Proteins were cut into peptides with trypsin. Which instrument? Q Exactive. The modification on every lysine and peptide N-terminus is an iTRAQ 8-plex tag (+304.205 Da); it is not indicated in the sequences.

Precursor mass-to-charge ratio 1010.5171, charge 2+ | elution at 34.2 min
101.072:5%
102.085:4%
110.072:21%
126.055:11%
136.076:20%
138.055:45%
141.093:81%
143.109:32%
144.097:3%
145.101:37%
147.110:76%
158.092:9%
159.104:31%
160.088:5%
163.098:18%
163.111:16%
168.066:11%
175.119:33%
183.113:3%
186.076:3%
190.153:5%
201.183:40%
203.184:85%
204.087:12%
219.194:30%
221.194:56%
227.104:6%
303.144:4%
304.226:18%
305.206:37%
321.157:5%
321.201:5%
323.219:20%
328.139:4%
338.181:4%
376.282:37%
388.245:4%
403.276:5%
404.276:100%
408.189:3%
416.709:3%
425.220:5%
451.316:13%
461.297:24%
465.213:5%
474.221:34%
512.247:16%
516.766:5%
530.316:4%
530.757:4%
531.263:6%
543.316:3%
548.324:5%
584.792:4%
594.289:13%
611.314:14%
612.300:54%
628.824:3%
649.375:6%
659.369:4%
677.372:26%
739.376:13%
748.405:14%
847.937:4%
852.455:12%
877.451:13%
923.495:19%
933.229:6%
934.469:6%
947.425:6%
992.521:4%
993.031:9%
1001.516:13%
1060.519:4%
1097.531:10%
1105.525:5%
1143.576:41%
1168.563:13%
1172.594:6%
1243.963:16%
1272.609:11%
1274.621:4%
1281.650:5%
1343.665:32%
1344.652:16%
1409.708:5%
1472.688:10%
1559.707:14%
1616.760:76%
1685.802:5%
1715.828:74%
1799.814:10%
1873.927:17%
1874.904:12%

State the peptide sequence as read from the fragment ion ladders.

The precursor at m/z 1010.5171 with charge 2+ has a neutral mass of 2019.020 Da.

Take water plus a proton (19.018) as the start and read the y series from the C-terminus:
y1 175.119: +156.101 = R
y2 338.181: +163.062 = Y
y3 425.220: +87.039 = S
y4 512.247: +87.027 = S
y5 611.314: +99.067 = V
y6 739.376: +128.062 = Q
y7 852.455: +113.079 = L/I
y8 923.495: +71.040 = A
y10 1143.576: +220.081 = tentatively G + Y, order unknown
y11 1272.609: +129.033 = E
y12 1343.665: +71.056 = A
y(n) 1616.760: +273.095 = tentatively S + W, order unknown
Difference between MH+ and the last y ion: 403.27 = V with the terminal +304.21

Stepping through the b ions from the N-terminus, beginning from a proton (1.007):
b1 404.276: +403.269 = V with the terminal +304.21
b2 461.297: +57.021 = G
b3 548.324: +87.027 = S
b4 677.372: +129.048 = E
b5 748.405: +71.033 = A
b6 877.451: +129.046 = E
b7 934.469: +57.018 = G
b8 1097.531: +163.062 = Y
b9 1168.563: +71.032 = A
b10 1281.650: +113.087 = L/I
b11 1409.708: +128.058 = Q

For the matched peptide, VGSEAEGYALQVSSYR, the calculated mass is 2019.022 Da. The mass differences alone cannot distinguish L from I.

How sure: 99%
Ions assigned:
175.119 → y1
338.181 → y2
425.220 → y3
512.247 → y4
611.314 → y5
739.376 → y6
852.455 → y7
923.495 → y8
1143.576 → y10
1272.609 → y11
1343.665 → y12
1472.688 → y13
1559.707 → y14
1616.760 → y15
404.276 → b1
461.297 → b2
548.324 → b3
677.372 → b4
748.405 → b5
877.451 → b6
934.469 → b7
1097.531 → b8
1168.563 → b9
1281.650 → b10
1409.708 → b11
158.092 → y1-NH3
321.157 → y2-NH3
408.189 → y3-NH3
594.289 → y5-NH3
530.316 → b3-H2O
659.369 → b4-H2O
376.282 → a1
649.375 → a4
1001.516 → p-H2O 2+
101.072 → immonium Q
136.076 → immonium Y